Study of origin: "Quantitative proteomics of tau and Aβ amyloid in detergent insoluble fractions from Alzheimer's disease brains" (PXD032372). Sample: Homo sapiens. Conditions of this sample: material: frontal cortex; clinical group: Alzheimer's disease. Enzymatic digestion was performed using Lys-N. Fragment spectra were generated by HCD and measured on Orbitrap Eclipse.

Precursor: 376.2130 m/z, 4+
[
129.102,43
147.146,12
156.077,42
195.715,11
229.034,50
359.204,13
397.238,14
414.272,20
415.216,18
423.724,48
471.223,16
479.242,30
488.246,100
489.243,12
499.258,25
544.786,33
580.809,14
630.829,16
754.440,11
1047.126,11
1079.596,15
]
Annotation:
359.204,y5²⁺
414.272,b4
415.216,y6-NH3²⁺
423.724,y6²⁺
479.242,y7-H2O²⁺
488.246,y7²⁺
544.786,y8²⁺
630.829,y10²⁺
Matches: {"KLTALEEREKER": 0.90}
Modifications: none
Molecular formula: C63H112N20O22
Error: -2.1 ppm
Bond coverage: 5 of 11
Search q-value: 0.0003
Source protein: Spectrin beta chain, non-erythrocytic 2 (SPTBN2, O15020)
Taxon: Homo sapiens